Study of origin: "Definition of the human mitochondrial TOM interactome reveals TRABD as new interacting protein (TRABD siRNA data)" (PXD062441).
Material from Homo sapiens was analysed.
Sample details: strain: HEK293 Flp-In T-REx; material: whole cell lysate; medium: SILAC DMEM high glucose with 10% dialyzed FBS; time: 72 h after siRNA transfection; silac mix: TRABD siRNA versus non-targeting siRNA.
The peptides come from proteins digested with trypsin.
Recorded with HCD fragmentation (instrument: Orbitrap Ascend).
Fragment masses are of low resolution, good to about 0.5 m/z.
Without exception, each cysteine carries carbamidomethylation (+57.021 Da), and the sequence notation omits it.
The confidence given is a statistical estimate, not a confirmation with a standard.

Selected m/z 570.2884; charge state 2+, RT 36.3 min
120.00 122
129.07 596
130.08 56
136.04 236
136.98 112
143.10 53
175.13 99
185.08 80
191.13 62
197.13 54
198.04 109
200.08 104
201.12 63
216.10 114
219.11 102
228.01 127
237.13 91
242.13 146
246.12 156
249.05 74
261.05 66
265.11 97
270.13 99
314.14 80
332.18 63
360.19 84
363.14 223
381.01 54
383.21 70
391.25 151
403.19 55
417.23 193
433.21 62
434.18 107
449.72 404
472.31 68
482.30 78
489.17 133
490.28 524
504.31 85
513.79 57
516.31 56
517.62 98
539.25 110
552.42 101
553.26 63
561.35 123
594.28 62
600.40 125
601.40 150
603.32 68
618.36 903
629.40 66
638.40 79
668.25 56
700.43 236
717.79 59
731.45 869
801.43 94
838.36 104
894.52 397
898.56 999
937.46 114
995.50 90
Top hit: SGTYLQGTFR[Label:13C(6)15N(4)]
Confidence: high
Close rivals: -
Molecular formula: C44[13C]6H76N10[15N]4O16
Monoisotopic mass: 1138.5646 Da
Bond coverage: 8 of 9
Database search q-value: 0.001
From protein: Exosome complex exonuclease RRP44 (DIS3, Q9Y2L1)
Protein positions: 243-252
Taxon: Homo sapiens
Measured neutral mass: 1138.562 Da
Assigned peaks: y5 = 618.36; y6 = 731.45; y4 = 490.28; y7 = 894.52; Imm-Y = 136.04; b3 = 246.12; b4-H2O = 391.25; p-H2O++ = 561.35; Imm-F = 120.00; b9-H2O = 937.46; y8 = 995.50; b5-H2O = 504.31; y1 = 185.08; y2-H2O = 314.14; y4-H2O = 472.31; y2 = 332.18; y3 = 433.21